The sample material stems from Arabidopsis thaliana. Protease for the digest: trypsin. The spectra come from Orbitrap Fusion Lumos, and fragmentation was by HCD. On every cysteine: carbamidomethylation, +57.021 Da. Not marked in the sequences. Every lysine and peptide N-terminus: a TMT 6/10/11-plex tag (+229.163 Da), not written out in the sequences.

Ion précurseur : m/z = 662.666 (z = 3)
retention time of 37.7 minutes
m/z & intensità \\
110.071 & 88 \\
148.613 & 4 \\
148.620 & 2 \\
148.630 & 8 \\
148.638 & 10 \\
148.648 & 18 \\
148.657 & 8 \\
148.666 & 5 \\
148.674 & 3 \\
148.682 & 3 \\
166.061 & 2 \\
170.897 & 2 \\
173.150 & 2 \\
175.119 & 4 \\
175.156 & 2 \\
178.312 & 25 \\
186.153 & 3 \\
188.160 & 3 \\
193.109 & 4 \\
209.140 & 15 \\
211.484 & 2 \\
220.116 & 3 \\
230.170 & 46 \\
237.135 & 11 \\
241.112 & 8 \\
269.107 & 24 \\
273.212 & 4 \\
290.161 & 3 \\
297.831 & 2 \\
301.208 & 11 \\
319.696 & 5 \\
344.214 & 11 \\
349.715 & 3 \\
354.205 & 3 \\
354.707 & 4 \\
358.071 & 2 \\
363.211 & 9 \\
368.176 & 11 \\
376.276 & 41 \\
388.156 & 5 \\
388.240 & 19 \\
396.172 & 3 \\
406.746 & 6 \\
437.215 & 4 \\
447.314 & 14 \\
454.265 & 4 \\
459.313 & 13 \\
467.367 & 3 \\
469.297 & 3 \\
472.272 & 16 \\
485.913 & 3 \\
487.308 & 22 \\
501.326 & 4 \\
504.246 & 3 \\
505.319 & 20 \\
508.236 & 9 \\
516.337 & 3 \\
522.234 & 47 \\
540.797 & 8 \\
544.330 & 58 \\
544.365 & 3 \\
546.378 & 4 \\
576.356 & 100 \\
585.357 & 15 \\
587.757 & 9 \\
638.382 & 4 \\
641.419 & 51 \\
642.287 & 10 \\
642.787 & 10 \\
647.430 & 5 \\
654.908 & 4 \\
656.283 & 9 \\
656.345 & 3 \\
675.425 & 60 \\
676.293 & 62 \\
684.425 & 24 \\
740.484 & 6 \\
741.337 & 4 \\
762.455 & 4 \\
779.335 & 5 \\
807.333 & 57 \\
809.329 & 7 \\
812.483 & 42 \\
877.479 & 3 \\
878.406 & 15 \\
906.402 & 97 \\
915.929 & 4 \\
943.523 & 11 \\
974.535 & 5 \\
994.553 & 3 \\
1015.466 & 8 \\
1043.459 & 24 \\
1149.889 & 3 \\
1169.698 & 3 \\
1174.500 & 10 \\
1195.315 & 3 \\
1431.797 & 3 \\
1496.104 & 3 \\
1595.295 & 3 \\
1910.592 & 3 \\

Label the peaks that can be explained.
ion	m/z
y1+ +K	376.276
y2+ +E	505.319
y3+ +A	576.356
y4+ +V	675.425
y5+ +H	812.483
y5++	406.746
y6+ +M	943.523
y7++ +H	540.797
b1+ +N	344.214
b2+ +C	504.246
b4+ +GD	676.293
b5+ +M	807.333
b6+ +V	906.402
b7+ +H	1043.459
b7++	522.234
b8+ +M	1174.500
b8++	587.757
b9++ +H	656.283
b11++ +VA	741.337
y2-H2O+	487.308
a5+	779.335
a6+	878.406
a7+	1015.466
int. VH-CO	209.140
int. VH	237.135
int. HM-CO	241.112
int. HM	269.107
int. MVH	368.176
int. HVAE	437.215
imm H	110.071
whole tag	230.170

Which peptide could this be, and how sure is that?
{"NCGDMVHMHVAEK": "confident"}

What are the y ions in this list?
y1, y2, y3, y4, y5, y6 and y7.

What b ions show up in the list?
b1, b2, b4, b5, b6, b7, b8, b9 and b11.